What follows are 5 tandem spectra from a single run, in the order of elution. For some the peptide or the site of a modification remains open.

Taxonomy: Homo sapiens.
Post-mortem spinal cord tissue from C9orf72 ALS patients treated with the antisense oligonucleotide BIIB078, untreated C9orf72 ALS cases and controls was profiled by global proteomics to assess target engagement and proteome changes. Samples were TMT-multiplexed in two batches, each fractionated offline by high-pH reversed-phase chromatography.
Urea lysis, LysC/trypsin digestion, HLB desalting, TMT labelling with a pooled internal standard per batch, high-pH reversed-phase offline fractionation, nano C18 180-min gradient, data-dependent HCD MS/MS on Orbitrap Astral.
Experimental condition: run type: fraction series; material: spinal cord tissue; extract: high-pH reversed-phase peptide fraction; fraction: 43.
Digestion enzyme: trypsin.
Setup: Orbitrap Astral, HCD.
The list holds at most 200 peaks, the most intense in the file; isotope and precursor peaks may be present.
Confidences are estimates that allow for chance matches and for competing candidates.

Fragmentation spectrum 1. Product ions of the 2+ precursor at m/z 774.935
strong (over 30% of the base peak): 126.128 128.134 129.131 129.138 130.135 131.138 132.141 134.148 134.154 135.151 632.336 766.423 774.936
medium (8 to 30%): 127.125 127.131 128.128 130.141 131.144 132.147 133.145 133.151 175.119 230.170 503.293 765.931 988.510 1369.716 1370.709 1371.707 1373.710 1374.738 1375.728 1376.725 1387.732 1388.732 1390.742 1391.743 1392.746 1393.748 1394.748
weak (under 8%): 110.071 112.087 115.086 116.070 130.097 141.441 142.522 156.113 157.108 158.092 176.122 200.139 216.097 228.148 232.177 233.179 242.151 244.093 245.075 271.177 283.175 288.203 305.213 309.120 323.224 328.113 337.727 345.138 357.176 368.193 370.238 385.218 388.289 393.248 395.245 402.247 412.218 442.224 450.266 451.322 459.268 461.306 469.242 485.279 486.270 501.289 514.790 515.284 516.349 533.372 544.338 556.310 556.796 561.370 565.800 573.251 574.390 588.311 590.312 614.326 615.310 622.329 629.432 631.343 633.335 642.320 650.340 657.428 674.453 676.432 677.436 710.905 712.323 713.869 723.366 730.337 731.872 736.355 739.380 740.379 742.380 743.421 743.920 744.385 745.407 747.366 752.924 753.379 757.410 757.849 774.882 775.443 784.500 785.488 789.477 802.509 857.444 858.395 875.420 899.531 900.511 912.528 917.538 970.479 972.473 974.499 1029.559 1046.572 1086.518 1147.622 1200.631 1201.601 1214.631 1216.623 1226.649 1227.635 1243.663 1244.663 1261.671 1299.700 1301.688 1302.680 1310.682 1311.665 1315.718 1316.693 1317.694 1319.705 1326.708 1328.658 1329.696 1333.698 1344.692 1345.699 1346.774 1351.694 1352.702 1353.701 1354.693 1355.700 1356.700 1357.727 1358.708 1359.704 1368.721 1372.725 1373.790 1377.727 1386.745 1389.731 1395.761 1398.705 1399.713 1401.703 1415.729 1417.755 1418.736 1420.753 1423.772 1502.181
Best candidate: QK(tmtpro)LQDETNLR
Reliability: 0.99
Bond coverage: 9 of 9; Protein: Glial fibrillary acidic protein (GFAP, P14136); Stretches of unproven order: none
Matched peaks: immonium R-NH3 = 112.087, reporter = 126.128, reporter = 127.125, reporter = 127.131, reporter = 128.128, reporter = 128.134, reporter = 129.131, reporter = 129.138, reporter = 130.135, reporter = 130.141, reporter = 131.138, reporter = 131.144, reporter = 132.141, reporter = 132.147, reporter = 133.145, reporter = 133.151, reporter = 134.148, reporter = 134.154, reporter = 135.151, y1-H2O = 157.108, y1-NH3 = 158.092, y1 = 175.119, y1 iso1 = 176.122, TN internal = 216.097, LQ internal = 242.151, QD internal = 244.093, DE internal = 245.075, y2-NH3 = 271.177, y2 = 288.203, whole tag = 305.213, ETN internal = 345.138, LQD internal = 357.176, y3-NH3 = 385.218, y3 = 402.247, b5-H2O 2+ = 450.266, b5 2+ = 459.268, y4-H2O = 485.279, y4-NH3 = 486.270, y4 = 503.293, b6-H2O 2+ = 514.790, b6-NH3 2+ = 515.284, a2 = 533.372, b2-NH3 = 544.338, b2 = 561.370, b7-NH3 2+ = 565.800, y5-H2O = 614.326, y5-NH3 = 615.310, b8-H2O 2+ = 622.329, b8 2+ = 631.343, y5 = 632.336, y5 iso1 = 633.335, b3-NH3 = 657.428, b3 = 674.453, y9 2+ = 710.905, y6-NH3 = 730.337, y6 = 747.366, parent-H2O 2+ = 765.931, parent-NH3 2+ = 766.423, parent 2+ = 774.936, parent 2+ iso1 = 775.443, b4-H2O = 784.500, b4-NH3 = 785.488, K(tmtpro)LQD internal = 789.477, b4 = 802.509, y7-NH3 = 858.395, y7 = 875.420, b5-H2O = 899.531, b5-NH3 = 900.511, b5 = 917.538, y8 = 988.510, b6-NH3 = 1029.559, b6 = 1046.572, b7 = 1147.622, b8-H2O = 1243.663, b8 = 1261.671, b9-NH3 = 1357.727, b9 = 1374.738

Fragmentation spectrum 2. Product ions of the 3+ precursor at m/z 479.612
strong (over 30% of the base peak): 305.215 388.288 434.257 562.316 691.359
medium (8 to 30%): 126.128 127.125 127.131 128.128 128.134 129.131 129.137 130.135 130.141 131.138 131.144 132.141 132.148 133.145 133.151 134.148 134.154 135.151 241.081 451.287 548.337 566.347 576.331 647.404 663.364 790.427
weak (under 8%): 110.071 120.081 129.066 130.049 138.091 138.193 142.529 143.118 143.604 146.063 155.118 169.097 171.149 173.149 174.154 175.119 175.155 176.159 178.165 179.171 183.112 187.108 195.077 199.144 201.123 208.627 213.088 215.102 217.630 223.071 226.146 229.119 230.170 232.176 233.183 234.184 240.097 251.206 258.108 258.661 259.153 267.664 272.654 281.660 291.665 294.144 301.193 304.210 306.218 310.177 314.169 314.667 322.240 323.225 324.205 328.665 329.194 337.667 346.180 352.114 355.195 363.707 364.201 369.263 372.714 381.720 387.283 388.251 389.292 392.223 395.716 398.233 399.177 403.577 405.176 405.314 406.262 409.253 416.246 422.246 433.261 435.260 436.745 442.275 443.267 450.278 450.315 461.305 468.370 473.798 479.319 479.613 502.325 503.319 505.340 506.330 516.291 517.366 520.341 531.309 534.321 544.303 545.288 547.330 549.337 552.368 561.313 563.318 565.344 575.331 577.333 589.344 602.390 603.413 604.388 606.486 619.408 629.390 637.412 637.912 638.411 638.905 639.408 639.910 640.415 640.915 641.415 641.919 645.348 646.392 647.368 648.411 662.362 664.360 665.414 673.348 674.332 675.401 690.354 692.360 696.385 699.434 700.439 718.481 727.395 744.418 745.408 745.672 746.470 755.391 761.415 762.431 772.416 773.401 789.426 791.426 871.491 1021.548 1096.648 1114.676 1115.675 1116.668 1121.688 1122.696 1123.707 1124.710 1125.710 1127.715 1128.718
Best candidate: (tmtpro)-EQEVVD(-h2o)K(tmtpro)
Reliability: 0.90
Bond coverage: 5 of 6; Protein: Protein S100-B (S100B, P04271); Stretches of unproven order: D6-K7
Matched peaks: reporter = 126.128, reporter = 127.125, reporter = 127.131, reporter = 128.128, reporter = 128.134, reporter = 129.131, reporter = 129.137, reporter = 130.135, reporter = 130.141, reporter = 131.138, reporter = 131.144, reporter = 132.141, reporter = 132.148, reporter = 133.145, reporter = 133.151, reporter = 134.148, reporter = 134.154, reporter = 135.151, VV-CO internal = 171.149, VV internal = 199.144, EV-CO internal = 201.123, EV internal = 229.119, QE-H2O internal = 240.097, QE internal = 258.108, whole tag = 305.215, whole tag iso1 = 306.218, y3 2+ = 324.205, a1 = 406.262, b1 = 434.257, b1 iso1 = 435.260, parent 3+ = 479.613, y2-NH3 = 531.309, a2 = 534.321, b2-H2O = 544.303, b2-NH3 = 545.288, y2 = 548.337, y2 iso1 = 549.337, b2 = 562.316, b2 iso1 = 563.318, y3-H2O = 629.390, y3 = 647.404, y3 iso1 = 648.411, a3 = 663.364, b3-H2O = 673.348, b3-NH3 = 674.332, b3 = 691.359, b3 iso1 = 692.360, y4 = 746.470, a4 = 762.431, b4-H2O = 772.416, b4-NH3 = 773.401, b4 = 790.427, b4 iso1 = 791.426, b5-H2O = 871.491

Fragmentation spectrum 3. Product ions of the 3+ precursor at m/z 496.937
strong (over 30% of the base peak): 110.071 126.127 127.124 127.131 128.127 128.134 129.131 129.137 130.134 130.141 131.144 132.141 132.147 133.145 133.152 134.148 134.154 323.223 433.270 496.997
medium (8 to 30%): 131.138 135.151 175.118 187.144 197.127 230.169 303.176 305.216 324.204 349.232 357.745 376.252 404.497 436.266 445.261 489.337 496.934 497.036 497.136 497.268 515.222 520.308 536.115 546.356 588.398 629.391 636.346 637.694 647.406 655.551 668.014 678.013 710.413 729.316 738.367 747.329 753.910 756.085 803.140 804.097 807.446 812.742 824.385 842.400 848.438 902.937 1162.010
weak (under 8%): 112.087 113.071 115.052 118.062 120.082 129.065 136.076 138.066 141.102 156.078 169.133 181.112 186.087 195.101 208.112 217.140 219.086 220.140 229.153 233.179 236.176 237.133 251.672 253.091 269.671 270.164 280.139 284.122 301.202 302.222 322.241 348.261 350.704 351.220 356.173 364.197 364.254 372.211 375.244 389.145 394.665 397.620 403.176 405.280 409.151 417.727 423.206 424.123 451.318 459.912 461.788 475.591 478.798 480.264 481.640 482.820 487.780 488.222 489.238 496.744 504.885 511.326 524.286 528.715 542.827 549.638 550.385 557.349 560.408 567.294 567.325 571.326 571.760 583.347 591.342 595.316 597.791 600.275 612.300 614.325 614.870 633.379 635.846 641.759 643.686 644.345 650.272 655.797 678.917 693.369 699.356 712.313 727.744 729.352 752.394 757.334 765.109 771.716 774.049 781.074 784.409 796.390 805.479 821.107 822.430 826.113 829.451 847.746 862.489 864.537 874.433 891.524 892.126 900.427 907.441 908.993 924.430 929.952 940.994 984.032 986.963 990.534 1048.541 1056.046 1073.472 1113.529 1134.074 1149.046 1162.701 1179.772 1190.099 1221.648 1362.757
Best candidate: (tmtpro)-QITIEE(-h2o)GEQR
Reliability: 0.30
Next best: (tmtpro)-QITIEEGE(-h2o)QR 0.30; (tmtpro)-QITIE(-h2o)EGEQR 0.25; anything else 0.15
The fragments leave the site open.
Protein: Ras-related protein Rab-6B (RAB6B, Q9NRW1)
Matched peaks for the first candidate: immonium R-NH3 = 112.087, reporter = 126.127, reporter = 127.124, reporter = 127.131, reporter = 128.127, reporter = 128.134, reporter = 129.131, reporter = 129.137, reporter = 130.134, reporter = 130.141, reporter = 131.138, reporter = 131.144, reporter = 132.141, reporter = 132.147, reporter = 133.145, reporter = 133.152, reporter = 134.148, reporter = 134.154, reporter = 135.151, y1 = 175.118, y2 = 303.176, whole tag = 305.216, a1 = 405.280, b1 = 433.270, y4 = 489.238, parent 3+ = 496.934, b2 = 546.356, y5 = 600.275, b3-H2O = 629.391, b3 = 647.406, y6 = 729.316, y7-H2O = 824.385, y7 = 842.400

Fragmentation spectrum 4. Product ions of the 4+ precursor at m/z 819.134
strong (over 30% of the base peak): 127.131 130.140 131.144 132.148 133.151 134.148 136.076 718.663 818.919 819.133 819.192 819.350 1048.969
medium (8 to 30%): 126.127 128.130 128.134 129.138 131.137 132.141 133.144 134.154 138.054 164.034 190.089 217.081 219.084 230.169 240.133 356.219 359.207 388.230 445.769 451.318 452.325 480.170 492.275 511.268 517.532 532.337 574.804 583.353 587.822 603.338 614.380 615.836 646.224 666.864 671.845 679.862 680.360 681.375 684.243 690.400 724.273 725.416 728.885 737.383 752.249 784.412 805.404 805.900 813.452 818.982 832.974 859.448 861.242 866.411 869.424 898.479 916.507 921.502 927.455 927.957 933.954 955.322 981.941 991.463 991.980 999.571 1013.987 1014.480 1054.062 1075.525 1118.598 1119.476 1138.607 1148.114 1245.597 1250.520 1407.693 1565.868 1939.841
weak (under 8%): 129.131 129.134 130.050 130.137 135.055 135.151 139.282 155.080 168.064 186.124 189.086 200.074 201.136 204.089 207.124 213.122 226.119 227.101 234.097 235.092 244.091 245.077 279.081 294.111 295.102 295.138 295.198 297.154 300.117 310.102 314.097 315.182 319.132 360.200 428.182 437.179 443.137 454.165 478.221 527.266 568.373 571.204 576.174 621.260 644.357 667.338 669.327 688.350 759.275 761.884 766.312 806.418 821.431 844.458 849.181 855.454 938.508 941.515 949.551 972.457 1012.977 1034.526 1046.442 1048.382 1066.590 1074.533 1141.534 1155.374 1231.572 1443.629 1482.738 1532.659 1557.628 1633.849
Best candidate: (tmtpro)-GLMAGGRPEGQYSEDEDTDTDEYK(tmtpro) with an M+2 precursor
Reliability: 0.80
Next best: anything else 0.20
Matched peaks: reporter = 126.127, reporter = 127.131, reporter = 128.130, reporter = 128.134, reporter = 129.131, reporter = 129.134, reporter = 129.138, reporter = 130.137, reporter = 130.140, reporter = 131.137, reporter = 131.144, reporter = 132.141, reporter = 132.148, reporter = 133.144, reporter = 133.151, reporter = 134.148, reporter = 134.154, reporter = 135.151, immonium Y = 136.076, y1 = 451.318, y2 = 614.380, b10 2+ = 615.836, b11 2+ = 679.862, b11 2+ iso1 = 680.360, y3-H2O = 725.416, b14 2+ = 869.424, b16 2+ = 991.463, b17 2+ = 1048.969, y6 = 1074.533

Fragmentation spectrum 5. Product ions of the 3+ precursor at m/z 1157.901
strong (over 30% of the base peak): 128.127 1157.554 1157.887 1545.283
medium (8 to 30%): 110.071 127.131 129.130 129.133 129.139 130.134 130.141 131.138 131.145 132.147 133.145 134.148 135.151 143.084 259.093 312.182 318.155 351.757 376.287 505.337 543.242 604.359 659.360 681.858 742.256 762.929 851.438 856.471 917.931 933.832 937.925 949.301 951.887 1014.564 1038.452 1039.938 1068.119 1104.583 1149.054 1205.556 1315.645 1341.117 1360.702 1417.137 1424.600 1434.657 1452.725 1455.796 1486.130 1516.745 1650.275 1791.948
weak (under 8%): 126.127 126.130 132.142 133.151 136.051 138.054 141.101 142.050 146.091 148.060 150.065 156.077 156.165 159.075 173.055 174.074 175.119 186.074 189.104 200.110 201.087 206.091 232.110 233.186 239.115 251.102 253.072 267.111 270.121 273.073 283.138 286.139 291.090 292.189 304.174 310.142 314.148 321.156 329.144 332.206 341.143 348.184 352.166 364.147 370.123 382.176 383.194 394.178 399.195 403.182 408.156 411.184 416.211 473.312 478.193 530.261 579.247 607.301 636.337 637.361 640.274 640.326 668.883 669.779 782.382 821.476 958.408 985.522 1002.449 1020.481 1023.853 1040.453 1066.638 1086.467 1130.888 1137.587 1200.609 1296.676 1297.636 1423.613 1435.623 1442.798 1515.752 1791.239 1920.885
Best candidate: (tmtpro)-DLAPPSEPSESFQEHTVDGENQIVFTHR with an M+1 precursor
Reliability: 0.70
Next best: anything else 0.30
Matched peaks: immonium H = 110.071, reporter = 126.127, reporter = 126.130, reporter = 127.131, reporter = 128.127, reporter = 129.130, reporter = 129.133, reporter = 129.139, reporter = 130.134, reporter = 130.141, reporter = 131.138, reporter = 131.145, reporter = 132.142, reporter = 132.147, reporter = 133.145, reporter = 133.151, reporter = 134.148, reporter = 135.151, y1 = 175.119, y2 = 312.182, a2 = 505.337, b3 = 604.359, y5 = 659.360, y8 = 1014.564, b16-NH3 2+ = 1020.481, y10 = 1200.609, y11-H2O = 1297.636, y11 = 1315.645, b22-H2O 2+ = 1341.117, y13 = 1515.752, y13 iso1 = 1516.745